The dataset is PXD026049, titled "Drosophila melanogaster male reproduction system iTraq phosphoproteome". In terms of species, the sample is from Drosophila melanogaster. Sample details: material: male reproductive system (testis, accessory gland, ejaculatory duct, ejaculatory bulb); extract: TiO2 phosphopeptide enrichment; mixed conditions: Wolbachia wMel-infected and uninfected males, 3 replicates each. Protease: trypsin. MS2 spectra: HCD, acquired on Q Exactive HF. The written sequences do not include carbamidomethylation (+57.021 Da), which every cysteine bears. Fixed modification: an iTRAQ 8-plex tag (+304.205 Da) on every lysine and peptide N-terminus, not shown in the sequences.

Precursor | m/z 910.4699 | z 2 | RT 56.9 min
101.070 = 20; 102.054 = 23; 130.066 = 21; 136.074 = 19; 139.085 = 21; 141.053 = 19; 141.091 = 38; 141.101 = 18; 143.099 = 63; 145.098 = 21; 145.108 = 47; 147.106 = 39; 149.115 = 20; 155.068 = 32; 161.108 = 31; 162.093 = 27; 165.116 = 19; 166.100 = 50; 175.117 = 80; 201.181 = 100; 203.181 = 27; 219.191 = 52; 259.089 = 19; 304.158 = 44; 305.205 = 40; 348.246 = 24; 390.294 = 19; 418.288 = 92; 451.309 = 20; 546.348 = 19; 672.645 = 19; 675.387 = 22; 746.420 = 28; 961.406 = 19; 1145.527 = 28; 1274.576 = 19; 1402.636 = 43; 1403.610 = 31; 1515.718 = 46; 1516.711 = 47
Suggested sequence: IQEAIAQAEEEER
Confidence in the match: 0.99
Lower-ranked matches: none
Mods: only the fixed ones
Calculated mass: 1818.9266 Da
Mass error: -0.8 ppm
Share of listed intensity explained: 33%
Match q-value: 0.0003
From protein: Hsp90 co-chaperone Cdc37 (Cdc37, Q24276)
Location: 267-279
Measured neutral mass: 1818.925 Da
Explained peaks: imm. Q at 101.070 | imm. E at 102.054 | y1 at 175.117 | y2 at 304.158 | a1 at 390.294 | b1 at 418.288 | b2 at 546.348 | b3 at 675.387 | b4 at 746.420 | y8 at 961.406 | y10 at 1145.527 | y11 at 1274.576 | y12 at 1402.636